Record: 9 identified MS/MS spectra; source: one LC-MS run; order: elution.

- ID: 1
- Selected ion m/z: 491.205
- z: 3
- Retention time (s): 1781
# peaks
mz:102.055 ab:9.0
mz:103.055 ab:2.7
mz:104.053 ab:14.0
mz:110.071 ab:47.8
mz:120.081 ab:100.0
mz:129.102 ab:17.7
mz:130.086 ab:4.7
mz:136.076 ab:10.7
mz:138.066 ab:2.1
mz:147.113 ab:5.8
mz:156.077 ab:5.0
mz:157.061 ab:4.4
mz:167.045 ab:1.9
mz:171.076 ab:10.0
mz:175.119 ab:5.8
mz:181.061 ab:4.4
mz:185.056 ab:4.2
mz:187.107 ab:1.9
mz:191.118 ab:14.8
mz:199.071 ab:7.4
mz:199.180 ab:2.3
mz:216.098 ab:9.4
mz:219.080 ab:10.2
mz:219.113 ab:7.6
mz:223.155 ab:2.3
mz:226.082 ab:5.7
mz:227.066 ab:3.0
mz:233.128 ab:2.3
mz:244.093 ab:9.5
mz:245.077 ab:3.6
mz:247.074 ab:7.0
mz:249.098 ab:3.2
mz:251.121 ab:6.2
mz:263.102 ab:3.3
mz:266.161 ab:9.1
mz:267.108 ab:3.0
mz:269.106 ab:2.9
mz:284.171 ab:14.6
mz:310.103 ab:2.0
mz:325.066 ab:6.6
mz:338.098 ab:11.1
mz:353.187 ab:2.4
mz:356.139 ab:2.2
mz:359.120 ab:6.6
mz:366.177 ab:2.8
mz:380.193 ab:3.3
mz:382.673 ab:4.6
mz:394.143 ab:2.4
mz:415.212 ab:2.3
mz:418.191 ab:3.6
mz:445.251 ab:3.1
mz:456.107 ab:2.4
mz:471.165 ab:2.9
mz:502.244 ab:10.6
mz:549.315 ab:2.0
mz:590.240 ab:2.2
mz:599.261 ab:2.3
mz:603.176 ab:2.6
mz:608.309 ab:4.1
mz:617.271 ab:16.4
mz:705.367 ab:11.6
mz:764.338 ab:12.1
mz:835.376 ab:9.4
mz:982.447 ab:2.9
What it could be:
1. NEDMFAFDSMHK (confidence 0.99)
Bonds covered: 10 of 11
Organism: Aliivibrio salmonicida
Measured neutral mass: 1470.593 Da
Stretches of unproven order: N1-E2
Fragment matches: 147.113: y1, 284.171: y2, 415.212: y3, 502.244: y4, 617.271: y5, 764.338: y6, 382.673: y6²⁺, 835.376: y7, 418.191: y7²⁺, 982.447: y8, 244.093: b2, 359.120: b3, 129.102: y1-H2O, 130.086: y1-NH3, 266.161: y2-H2O, 599.261: y5-H2O, 226.082: b2-H2O, 227.066: b2-NH3, 216.098: a2, 191.118: FA-CO internal, 219.080: SM internal, 219.113: FA internal, 245.077: ED internal, 247.074: DM internal, 263.102: FD internal, 269.106: MH internal, 356.139: SMH internal, 394.143: DMF internal, 471.165: DSMH internal, 102.055: imm E, 104.053: imm M, 110.071: imm H, 120.081: imm F

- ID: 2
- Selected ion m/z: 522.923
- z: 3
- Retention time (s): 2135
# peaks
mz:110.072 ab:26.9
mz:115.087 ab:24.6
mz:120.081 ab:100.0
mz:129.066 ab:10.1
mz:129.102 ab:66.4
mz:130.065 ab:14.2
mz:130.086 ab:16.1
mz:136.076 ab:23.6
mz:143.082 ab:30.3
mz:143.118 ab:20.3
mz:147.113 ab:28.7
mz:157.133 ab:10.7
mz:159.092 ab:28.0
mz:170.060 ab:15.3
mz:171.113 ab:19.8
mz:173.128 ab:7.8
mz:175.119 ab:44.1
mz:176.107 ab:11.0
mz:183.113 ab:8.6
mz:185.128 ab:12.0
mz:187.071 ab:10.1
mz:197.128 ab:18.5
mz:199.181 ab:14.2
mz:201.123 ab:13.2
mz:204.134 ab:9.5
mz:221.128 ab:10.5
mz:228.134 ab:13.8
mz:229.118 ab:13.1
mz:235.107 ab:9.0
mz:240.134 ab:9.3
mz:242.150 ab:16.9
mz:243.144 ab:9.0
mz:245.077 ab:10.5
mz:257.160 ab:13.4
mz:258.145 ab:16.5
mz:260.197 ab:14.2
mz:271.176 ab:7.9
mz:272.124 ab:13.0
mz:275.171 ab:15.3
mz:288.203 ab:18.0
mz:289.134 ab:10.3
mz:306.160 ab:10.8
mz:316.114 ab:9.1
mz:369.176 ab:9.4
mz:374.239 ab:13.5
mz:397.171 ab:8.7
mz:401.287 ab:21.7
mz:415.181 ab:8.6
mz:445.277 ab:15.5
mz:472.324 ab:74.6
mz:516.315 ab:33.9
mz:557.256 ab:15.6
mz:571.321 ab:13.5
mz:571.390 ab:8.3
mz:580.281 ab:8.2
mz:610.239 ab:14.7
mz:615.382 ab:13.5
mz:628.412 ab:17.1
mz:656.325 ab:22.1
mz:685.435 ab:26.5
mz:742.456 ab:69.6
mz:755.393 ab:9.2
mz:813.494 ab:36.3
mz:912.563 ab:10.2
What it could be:
1. AAEMSFADEVAAVQK (confidence 0.99)
Bonds covered: 8 of 14
Organism: Aliivibrio salmonicida
Measured neutral mass: 1565.747 Da
Stretches of unproven order: M4-E9
Fragment matches: 147.113: y1, 275.171: y2, 374.239: y3, 445.277: y4, 516.315: y5, 615.382: y6, 143.082: b2, 272.124: b3, 129.102: y1-H2O, 130.086: y1-NH3, 257.160: y2-H2O, 258.145: y2-NH3, 115.087: a2, 242.150: VAA internal, 316.114: ADE internal, 415.181: ADEV internal, 120.081: imm F

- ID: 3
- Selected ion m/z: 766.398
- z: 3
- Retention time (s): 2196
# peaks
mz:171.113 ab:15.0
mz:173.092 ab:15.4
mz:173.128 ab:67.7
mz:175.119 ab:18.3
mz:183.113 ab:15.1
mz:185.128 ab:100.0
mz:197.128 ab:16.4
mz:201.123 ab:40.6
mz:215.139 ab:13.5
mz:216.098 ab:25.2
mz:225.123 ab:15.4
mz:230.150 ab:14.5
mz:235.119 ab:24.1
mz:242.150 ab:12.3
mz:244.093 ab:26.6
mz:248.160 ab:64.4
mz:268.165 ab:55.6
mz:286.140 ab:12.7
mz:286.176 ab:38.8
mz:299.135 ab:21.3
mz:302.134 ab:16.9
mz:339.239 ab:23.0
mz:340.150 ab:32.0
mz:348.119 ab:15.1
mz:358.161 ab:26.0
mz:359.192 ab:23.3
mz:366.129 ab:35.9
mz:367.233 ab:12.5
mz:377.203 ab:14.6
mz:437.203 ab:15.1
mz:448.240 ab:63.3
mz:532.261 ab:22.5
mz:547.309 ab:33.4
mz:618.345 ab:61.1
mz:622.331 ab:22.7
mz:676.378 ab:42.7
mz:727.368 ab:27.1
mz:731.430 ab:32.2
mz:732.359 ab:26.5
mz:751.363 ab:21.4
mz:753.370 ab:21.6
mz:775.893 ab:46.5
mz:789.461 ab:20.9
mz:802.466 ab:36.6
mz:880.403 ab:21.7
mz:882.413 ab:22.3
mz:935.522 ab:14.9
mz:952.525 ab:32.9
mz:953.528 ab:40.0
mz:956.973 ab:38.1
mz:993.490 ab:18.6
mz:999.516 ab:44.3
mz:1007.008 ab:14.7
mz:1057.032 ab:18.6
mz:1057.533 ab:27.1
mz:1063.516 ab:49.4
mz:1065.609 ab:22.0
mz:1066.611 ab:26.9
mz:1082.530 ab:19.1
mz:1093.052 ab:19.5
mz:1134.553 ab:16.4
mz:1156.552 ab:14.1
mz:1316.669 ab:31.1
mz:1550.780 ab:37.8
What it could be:
1. IATVTNFPHGNDDIAIAVAETK (confidence 0.99)
Bonds covered: 13 of 21
Organism: Aliivibrio salmonicida
Measured neutral mass: 2296.172 Da
Stretches of unproven order: I1-A2, T5-F7, G10-I14, T21-K22
Fragment matches: 248.160: y2, 377.203: y3, 448.240: y4, 547.309: y5, 618.345: y6, 731.430: y7, 802.466: y8, 1316.669: y13, 727.368: y14²⁺, 1550.780: y15, 775.893: y15²⁺, 956.973: y18²⁺, 1057.032: y20²⁺, 185.128: b2, 286.176: b3, 230.150: y2-H2O, 359.192: y3-H2O, 268.165: b3-H2O, 367.233: b4-H2O, 171.113: AV internal, 173.092: AT internal, 173.128: TV-CO internal, 183.113: TV-H2O internal, 201.123: TV internal, 216.098: TN internal, 235.119: PH internal, 242.150: AVA internal, 302.134: AET internal, 1057.533: y20²⁺+i

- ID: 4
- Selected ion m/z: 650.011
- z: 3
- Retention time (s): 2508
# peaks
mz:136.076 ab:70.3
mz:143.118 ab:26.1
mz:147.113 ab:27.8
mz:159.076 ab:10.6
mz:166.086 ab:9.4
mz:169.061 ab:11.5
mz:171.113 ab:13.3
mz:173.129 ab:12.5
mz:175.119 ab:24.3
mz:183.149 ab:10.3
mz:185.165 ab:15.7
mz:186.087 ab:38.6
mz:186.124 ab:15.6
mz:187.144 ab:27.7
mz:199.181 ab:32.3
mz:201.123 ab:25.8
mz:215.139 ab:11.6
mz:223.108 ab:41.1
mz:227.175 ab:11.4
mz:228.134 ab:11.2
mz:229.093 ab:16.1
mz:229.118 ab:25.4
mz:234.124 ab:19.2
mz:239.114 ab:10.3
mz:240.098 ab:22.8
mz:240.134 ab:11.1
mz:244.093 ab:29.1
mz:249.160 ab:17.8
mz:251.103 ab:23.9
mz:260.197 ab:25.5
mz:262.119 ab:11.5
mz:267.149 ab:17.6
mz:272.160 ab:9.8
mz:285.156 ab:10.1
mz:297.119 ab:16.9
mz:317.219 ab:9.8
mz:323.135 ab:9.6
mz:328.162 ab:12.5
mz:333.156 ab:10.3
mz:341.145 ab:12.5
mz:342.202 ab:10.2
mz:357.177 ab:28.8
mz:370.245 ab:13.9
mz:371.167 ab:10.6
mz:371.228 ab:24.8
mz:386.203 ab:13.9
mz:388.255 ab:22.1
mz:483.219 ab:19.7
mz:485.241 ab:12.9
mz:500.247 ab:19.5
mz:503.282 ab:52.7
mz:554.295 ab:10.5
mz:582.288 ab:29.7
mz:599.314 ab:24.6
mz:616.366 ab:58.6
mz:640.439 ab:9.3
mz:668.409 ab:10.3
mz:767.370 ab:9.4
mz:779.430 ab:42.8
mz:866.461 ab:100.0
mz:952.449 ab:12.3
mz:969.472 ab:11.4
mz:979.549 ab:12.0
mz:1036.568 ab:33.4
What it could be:
1. TGINNVGQQGLSYIDQLK (confidence 0.99)
Bonds covered: 14 of 17
Organism: Aliivibrio salmonicida
Measured neutral mass: 1947.011 Da
Stretches of unproven order: T1-G2, G7-Q9
Fragment matches: 147.113: y1, 260.197: y2, 388.255: y3, 503.282: y4, 616.366: y5, 779.430: y6, 866.461: y7, 979.549: y8, 1036.568: y9, 159.076: b2, 272.160: b3, 386.203: b4, 500.247: b5, 599.314: b6, 969.472: b10, 370.245: y3-H2O, 371.228: y3-NH3, 483.219: b5-NH3, 582.288: b6-NH3, 767.370: b8-NH3, 952.449: b10-NH3, 143.118: GI-CO internal, 171.113: GI internal, 173.129: LS-CO internal, 186.087: GQ internal, 201.123: LS internal, 223.108: SY-CO internal, 228.134: IN internal, 229.093: NN internal, 229.118: ID internal, 244.093: DQ internal, 251.103: SY internal, 285.156: GIN internal, 328.162: NNV internal, 357.177: IDQ internal, 371.167: GQQG internal, 136.076: imm Y

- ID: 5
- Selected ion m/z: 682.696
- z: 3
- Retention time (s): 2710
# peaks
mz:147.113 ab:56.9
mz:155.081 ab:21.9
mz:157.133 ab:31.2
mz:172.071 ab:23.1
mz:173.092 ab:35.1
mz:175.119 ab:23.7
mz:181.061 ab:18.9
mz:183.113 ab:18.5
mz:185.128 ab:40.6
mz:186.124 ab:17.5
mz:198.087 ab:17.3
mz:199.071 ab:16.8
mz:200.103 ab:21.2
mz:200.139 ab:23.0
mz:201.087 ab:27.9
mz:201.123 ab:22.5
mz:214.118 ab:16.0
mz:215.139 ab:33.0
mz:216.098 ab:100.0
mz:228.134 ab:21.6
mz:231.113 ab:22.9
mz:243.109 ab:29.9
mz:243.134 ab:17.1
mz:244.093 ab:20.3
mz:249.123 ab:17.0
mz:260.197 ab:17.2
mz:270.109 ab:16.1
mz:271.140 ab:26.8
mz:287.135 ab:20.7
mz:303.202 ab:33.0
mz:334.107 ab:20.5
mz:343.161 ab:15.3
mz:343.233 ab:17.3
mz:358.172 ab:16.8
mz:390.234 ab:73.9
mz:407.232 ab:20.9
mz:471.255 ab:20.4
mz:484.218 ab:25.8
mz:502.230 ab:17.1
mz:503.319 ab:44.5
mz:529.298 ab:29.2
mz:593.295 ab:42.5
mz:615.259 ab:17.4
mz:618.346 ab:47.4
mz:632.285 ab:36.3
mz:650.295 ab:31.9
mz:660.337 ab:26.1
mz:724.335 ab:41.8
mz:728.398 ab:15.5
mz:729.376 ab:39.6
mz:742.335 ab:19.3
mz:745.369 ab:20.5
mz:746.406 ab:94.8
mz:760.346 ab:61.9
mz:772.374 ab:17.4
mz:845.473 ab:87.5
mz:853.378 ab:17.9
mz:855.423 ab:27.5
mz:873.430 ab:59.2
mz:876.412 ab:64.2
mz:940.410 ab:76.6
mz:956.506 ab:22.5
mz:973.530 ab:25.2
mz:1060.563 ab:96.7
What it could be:
1. LASQASSDLISQVQDISGVK (confidence 0.99)
Bonds covered: 13 of 19
Organism: Aliivibrio salmonicida
Measured neutral mass: 2045.066 Da
Stretches of unproven order: L1-A2, S3-A5, S6-D8, G18-V19
Fragment matches: 147.113: y1, 303.202: y3, 390.234: y4, 503.319: y5, 618.346: y6, 746.406: y7, 845.473: y8, 973.530: y9, 1060.563: y10, 185.128: b2, 471.255: b5, 760.346: b8, 873.430: b9, 728.398: y7-H2O, 729.376: y7-NH3, 956.506: y9-NH3, 742.335: b8-H2O, 855.423: b9-H2O, 157.133: a2, 183.113: IS-H2O internal, 198.087: SQ-H2O internal, 200.103: QA internal, 200.139: QV-CO internal, 201.123: IS internal, 216.098: SQ internal, 228.134: QV internal, 244.093: QD internal, 287.135: ASQ internal, 343.161: VQD internal, 358.172: ASQA internal

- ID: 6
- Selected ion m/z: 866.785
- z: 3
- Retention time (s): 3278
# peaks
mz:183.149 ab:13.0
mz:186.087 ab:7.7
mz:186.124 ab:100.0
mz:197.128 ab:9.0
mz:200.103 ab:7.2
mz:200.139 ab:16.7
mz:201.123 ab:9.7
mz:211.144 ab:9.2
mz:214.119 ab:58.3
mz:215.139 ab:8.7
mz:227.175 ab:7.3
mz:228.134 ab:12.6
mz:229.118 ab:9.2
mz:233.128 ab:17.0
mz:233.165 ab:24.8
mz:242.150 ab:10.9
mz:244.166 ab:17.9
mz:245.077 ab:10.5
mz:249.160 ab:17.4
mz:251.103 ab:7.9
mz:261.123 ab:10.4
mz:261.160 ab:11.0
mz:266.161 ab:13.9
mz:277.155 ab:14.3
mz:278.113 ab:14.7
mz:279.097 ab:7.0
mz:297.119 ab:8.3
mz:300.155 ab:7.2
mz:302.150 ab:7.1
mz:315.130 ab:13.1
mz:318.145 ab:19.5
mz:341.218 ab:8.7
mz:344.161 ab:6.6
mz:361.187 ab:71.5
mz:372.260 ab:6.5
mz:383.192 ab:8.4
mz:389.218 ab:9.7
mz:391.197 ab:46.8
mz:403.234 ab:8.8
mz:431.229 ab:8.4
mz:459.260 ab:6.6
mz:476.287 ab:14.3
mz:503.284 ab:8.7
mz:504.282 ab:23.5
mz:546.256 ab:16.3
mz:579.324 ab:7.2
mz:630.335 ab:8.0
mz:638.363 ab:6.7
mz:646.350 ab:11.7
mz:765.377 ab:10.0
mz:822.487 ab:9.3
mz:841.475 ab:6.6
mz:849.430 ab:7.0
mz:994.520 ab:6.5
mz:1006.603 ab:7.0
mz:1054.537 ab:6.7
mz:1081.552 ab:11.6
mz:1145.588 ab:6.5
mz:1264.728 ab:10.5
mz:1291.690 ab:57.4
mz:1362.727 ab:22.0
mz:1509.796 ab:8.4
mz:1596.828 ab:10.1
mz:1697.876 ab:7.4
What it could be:
1. NVFIQADLTSFAPLSTKFDDQLK (confidence 0.99)
Bonds covered: 11 of 22
Organism: Aliivibrio salmonicida
Measured neutral mass: 2597.333 Da
Stretches of unproven order: N1-V2, I4-L8, P13-L14, T16-K17, F18-D19, D20-K23
Fragment matches: 503.284: y4, 765.377: y6, 383.192: y6²⁺, 994.520: y8, 1081.552: y9, 1291.690: y11, 646.350: y11²⁺, 1362.727: y12, 1509.796: y13, 1596.828: y14, 1697.876: y15, 214.119: b2, 361.187: b3, 1054.537: y19-NH3²⁺, 344.161: b3-NH3, 186.124: a2, 183.149: PL-CO internal, 197.128: LT-H2O internal, 200.103: QA internal, 201.123: LS internal, 211.144: PL internal, 215.139: LT internal, 229.118: DL internal, 233.165: FI-CO internal, 242.150: IQ internal, 261.160: FI internal, 300.155: ADL internal, 315.130: QAD internal, 389.218: FIQ internal, 391.197: KFD internal

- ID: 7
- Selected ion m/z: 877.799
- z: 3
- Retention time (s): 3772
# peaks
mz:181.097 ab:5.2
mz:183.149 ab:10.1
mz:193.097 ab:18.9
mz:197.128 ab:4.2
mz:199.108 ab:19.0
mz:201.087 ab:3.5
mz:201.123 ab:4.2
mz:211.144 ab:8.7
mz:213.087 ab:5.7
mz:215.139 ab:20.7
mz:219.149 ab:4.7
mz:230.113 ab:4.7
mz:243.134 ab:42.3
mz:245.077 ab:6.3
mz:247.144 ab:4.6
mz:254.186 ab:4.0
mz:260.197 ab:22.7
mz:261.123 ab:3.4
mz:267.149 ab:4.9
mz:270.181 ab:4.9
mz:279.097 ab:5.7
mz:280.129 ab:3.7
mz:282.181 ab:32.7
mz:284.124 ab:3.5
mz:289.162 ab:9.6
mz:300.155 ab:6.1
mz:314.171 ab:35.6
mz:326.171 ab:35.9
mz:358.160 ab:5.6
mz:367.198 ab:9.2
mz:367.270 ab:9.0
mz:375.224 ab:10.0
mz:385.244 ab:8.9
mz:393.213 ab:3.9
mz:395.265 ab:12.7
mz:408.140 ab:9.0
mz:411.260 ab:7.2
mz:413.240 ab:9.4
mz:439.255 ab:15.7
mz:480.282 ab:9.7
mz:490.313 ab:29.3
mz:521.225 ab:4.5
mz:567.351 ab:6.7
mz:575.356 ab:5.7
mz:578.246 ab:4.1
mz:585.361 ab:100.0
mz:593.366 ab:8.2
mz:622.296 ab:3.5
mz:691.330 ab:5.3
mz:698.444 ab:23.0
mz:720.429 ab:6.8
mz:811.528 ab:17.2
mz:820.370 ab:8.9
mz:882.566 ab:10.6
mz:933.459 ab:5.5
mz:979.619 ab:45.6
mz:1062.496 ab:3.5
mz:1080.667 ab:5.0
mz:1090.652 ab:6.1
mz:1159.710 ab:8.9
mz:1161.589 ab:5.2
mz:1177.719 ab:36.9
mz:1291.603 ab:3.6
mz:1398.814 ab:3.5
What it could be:
1. LEAVYDEIETAGYPTPAIIPLDLK (confidence 0.99)
Bonds covered: 17 of 23
Organism: Aliivibrio salmonicida
Measured neutral mass: 2630.375 Da
Stretches of unproven order: L1-E2, Y5-D6, T10-G12, P20-L21, L23-K24
Fragment matches: 260.197: y2, 375.224: y3, 585.361: y5, 698.444: y6, 811.528: y7, 882.566: y8, 979.619: y9, 490.313: y9²⁺, 1080.667: y10, 1177.719: y11, 243.134: b2, 314.171: b3, 413.240: b4, 691.330: b6, 820.370: b7, 933.459: b8, 1062.496: b9, 1291.603: b12, 567.351: y5-H2O, 1159.710: y11-H2O, 215.139: a2, 385.244: a4, 181.097: PT-H2O internal, 183.149: IP-CO internal, 199.108: PT internal, 201.087: EA internal, 211.144: IP internal, 230.113: TAG internal, 245.077: DE internal, 261.123: YP internal, 279.097: YD internal, 282.181: PAI internal, 300.155: EAV internal, 326.171: PLD internal, 358.160: DEI internal, 367.198: PTPA internal, 395.265: PAII internal, 408.140: YDE internal, 439.255: IPLD internal, 480.282: PTPAI internal, 521.225: YDEI internal, 593.366: PTPAII internal

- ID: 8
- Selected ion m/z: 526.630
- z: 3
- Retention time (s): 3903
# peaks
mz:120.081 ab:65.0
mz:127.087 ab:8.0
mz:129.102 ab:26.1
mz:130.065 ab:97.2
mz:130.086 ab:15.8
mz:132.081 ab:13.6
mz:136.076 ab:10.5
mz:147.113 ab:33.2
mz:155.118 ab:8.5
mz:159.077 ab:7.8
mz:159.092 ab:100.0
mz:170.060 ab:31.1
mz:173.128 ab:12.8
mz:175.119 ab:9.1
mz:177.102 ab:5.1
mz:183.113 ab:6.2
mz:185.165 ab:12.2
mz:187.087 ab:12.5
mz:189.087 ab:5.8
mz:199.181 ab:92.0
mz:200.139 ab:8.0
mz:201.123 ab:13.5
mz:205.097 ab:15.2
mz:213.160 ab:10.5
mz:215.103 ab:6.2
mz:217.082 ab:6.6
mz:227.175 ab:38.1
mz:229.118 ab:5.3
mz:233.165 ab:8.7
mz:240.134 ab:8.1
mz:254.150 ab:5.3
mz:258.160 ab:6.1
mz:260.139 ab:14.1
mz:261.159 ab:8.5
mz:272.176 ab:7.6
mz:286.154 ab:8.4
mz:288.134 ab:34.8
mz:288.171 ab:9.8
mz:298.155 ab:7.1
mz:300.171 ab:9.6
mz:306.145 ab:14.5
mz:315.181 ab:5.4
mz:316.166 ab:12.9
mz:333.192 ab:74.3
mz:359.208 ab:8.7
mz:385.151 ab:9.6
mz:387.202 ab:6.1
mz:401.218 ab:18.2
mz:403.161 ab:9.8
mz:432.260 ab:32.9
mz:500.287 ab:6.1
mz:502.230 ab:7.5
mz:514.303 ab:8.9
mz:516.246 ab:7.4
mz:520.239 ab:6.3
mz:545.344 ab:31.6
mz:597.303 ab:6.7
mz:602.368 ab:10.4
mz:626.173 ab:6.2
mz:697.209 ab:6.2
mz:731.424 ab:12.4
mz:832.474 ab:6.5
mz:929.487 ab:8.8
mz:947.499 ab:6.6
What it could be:
1. LLFGTVDTWLVWK (confidence 0.99)
Bonds covered: 8 of 12
Organism: Aliivibrio salmonicida
Measured neutral mass: 1576.868 Da
Stretches of unproven order: F3-V6
Fragment matches: 147.113: y1, 333.192: y2, 432.260: y3, 545.344: y4, 731.424: y5, 832.474: y6, 947.499: y7, 227.175: b2, 129.102: y1-H2O, 130.086: y1-NH3, 315.181: y2-H2O, 316.166: y2-NH3, 929.487: y7-H2O, 514.303: b5-H2O, 199.181: a2, 159.077: GT internal, 173.128: TV-CO internal, 177.102: FG-CO internal, 183.113: TV-H2O internal, 185.165: LV-CO internal, 189.087: DT-CO internal, 201.123: TV internal, 205.097: FG internal, 213.160: LV internal, 215.103: VD internal, 217.082: DT internal, 233.165: LF-CO internal, 258.160: VW-CO internal, 260.139: TW-CO internal, 261.159: LF internal, 272.176: WL-CO internal, 286.154: VW internal, 288.134: TW internal, 300.171: WL internal, 306.145: FGT internal, 385.151: DTW-H2O internal, 401.218: TWL internal, 403.161: DTW internal, 500.287: TWLV internal, 502.230: VDTW internal, 516.246: DTWL internal, 120.081: imm F, 159.092: imm W

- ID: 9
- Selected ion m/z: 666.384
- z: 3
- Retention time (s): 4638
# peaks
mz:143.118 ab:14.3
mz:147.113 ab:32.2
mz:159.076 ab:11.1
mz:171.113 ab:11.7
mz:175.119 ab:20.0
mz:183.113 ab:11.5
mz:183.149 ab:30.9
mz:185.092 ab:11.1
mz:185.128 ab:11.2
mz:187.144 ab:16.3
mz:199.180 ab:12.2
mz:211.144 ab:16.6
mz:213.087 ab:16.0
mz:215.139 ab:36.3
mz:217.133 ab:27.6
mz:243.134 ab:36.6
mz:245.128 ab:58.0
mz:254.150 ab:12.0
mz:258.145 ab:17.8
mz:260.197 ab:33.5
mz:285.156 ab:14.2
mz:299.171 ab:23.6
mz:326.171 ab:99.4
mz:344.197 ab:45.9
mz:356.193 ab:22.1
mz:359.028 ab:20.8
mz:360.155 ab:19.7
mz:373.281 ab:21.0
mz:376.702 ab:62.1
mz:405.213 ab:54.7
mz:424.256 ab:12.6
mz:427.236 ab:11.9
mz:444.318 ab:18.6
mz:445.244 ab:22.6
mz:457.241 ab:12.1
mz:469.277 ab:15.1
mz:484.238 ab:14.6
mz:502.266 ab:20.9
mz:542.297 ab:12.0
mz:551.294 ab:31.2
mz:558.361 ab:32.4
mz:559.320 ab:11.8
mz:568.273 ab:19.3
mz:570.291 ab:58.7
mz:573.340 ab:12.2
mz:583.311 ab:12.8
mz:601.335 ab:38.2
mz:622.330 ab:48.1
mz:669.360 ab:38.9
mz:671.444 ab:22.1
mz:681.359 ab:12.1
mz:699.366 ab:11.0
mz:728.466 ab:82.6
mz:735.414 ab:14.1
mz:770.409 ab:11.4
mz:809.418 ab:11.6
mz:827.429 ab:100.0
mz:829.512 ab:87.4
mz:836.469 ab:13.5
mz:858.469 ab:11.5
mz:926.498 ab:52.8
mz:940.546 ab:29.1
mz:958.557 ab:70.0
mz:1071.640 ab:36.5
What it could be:
1. PLDPFVTGVIETGLNALLK (confidence 0.99)
Bonds covered: 16 of 18
Organism: Aliivibrio salmonicida
Measured neutral mass: 1996.130 Da
Stretches of unproven order: P1-L2, P4-F5
Fragment matches: 147.113: y1, 260.197: y2, 373.281: y3, 187.144: y3²⁺, 444.318: y4, 558.361: y5, 671.444: y6, 728.466: y7, 829.512: y8, 958.557: y9, 1071.640: y10, 211.144: b2, 326.171: b3, 570.291: b5, 669.360: b6, 770.409: b7, 827.429: b8, 926.498: b9, 940.546: y9-H2O, 405.213: b4-H2O, 809.418: b8-H2O, 183.149: a2, 542.297: a5, 143.118: GL-CO internal, 159.076: TG internal, 171.113: GL internal, 185.092: DP-CO internal, 185.128: AL internal, 213.087: DP internal, 215.139: IE-CO internal, 217.133: PF-CO internal, 243.134: IE internal, 245.128: PF internal, 258.145: VTG internal, 285.156: GLN internal, 299.171: LNA internal, 344.197: PFV internal, 356.193: GLNA internal, 360.155: DPF internal, 445.244: PFVT internal, 502.266: PFVTG internal, 601.335: PFVTGV internal

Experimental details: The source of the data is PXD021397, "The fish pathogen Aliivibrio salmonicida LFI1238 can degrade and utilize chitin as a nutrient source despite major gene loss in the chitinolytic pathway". The sample was prepared from Aliivibrio salmonicida LFI1238. Proteolysis was carried out with trypsin. Which instrument and fragmentation? Q Exactive and HCD.